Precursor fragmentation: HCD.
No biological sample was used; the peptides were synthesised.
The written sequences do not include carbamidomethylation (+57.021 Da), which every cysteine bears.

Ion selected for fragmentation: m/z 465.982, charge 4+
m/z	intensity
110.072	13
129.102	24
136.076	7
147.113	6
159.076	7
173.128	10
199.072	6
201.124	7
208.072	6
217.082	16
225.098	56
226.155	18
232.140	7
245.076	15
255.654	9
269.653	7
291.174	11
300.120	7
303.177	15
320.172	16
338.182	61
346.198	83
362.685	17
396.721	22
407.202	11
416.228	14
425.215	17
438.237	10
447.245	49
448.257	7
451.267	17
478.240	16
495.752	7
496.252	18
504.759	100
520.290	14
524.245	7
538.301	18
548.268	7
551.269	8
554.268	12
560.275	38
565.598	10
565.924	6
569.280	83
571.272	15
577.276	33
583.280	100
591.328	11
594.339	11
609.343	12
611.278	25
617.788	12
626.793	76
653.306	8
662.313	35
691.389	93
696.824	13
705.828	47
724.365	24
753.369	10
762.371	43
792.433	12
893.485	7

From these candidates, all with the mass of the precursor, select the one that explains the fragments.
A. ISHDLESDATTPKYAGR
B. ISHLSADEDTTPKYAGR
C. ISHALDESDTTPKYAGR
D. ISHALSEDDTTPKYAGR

Answer B: ISHLSADEDTTPKYAGR. Ion matches (b and y): 14 for A, 24 for B, 16 for C and 17 for D.

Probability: 0.99
Fragment annotation:
| m/z | ion |
|---|---|
| 232.140 | y2 |
| 303.177 | y3 |
| 594.339 | y5 |
| 691.389 | y6 |
| 346.198 | y6++ |
| 792.433 | y7 |
| 396.721 | y7++ |
| 893.485 | y8 |
| 447.245 | y8++ |
| 504.759 | y9++ |
| 569.280 | y10++ |
| 626.793 | y11++ |
| 662.313 | y12++ |
| 705.828 | y13++ |
| 762.371 | y14++ |
| 554.268 | y15+++ |
| 583.280 | y16+++ |
| 201.124 | b2 |
| 338.182 | b3 |
| 451.267 | b4 |
| 538.301 | b5 |
| 269.653 | b5++ |
| 724.365 | b7 |
| 362.685 | b7++ |
| 438.237 | y8-H2O++ |
| 495.752 | y9-H2O++ |
| 560.275 | y10-H2O++ |
| 617.788 | y11-H2O++ |
| 653.306 | y12-H2O++ |
| 696.824 | y13-H2O++ |
| 753.369 | y14-H2O++ |
| 320.172 | b3-H2O |
| 520.290 | b5-H2O |
| 591.328 | b6-H2O |
| 173.128 | a2 |
| 159.076 | internal SA |
| 199.072 | internal DT-H2O |
| 217.082 | internal DT |
| 225.098 | internal SH |
| 226.155 | internal PK |
| 245.076 | internal DE |
| 425.215 | internal SHLS |
| 110.072 | immonium H |
| 136.076 | immonium Y |